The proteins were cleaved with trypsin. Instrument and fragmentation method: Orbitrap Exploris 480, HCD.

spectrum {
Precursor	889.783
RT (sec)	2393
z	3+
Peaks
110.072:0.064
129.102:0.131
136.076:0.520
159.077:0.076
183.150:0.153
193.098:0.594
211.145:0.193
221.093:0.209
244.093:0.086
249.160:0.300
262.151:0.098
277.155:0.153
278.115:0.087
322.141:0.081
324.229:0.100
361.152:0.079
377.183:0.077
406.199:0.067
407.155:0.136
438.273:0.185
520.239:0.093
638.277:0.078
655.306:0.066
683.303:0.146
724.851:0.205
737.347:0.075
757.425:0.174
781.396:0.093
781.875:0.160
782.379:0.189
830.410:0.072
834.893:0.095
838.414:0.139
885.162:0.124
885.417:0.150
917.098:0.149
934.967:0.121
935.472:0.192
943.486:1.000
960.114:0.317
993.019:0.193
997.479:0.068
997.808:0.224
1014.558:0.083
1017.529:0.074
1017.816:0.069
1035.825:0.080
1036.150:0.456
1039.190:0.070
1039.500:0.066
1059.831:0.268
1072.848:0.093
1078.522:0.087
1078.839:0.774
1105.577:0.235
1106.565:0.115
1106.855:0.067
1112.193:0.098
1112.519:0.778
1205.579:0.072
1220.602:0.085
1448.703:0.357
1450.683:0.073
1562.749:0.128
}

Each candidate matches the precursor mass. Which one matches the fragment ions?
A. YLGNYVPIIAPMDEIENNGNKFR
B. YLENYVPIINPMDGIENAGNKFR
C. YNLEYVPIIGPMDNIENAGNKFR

The peptide is YLENYVPIINPMDGIENAGNKFR (B).

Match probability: 0.99
Fragment ions: 136.076 = immonium Y; 249.160 = a2; 277.155 = b2; 324.229 = internal PII; 377.183 = internal NYV; 406.199 = b3; 407.155 = internal ENY; 438.273 = internal PIIN; 520.239 = b4; 655.306 = a5; 683.303 = b5; 724.851 = y13(2+); 781.875 = y14(2+); 782.379 = b6; 838.414 = y15(2+); 934.967 = y17-NH3(2+); 935.472 = y8; 943.486 = y17(2+); 993.019 = y18(2+); 1220.602 = y11; 1448.703 = y13; 1562.749 = b13